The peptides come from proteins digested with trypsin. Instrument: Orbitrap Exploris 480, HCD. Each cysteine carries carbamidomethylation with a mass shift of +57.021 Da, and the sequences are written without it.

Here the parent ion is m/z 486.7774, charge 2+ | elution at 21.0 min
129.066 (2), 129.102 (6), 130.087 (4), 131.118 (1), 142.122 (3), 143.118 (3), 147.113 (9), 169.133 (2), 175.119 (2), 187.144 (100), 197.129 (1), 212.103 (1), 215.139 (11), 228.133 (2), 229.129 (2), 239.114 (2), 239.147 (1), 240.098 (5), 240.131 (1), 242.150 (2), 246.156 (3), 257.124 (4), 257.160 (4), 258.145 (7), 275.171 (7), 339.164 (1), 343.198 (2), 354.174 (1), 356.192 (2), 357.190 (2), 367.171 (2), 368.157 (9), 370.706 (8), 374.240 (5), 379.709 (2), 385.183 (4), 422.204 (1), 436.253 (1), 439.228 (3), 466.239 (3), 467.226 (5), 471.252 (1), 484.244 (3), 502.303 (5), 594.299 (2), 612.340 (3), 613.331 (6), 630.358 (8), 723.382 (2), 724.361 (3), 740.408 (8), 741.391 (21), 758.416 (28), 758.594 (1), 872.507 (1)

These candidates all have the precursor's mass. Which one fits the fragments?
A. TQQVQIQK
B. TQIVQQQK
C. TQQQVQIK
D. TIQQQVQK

The peptide is TIQQQVQK (D). b and y ions matched: 3 for A, 5 for B, 2 for C and 11 for D.

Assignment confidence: near certain
Assigned peaks: 187.144 a2, 758.416 y6, 741.391 y6-NH3, 215.139 b2, 147.113 y1, 630.358 y5, 275.171 y2, 258.145 y2-NH3, 613.331 y5-NH3, 129.102 y1-H2O, 502.303 y4, 374.240 y3, 385.183 QQQ internal, 257.124 QQ internal, 257.160 y2-H2O, 130.087 y1-NH3, 356.192 QQV internal, 228.133 QV internal, 343.198 b3, 229.129 QQ-CO internal, 242.150 IQ internal, 379.709 y6^2+, 436.253 y7^2+, 471.252 b4, 197.129 b2-H2O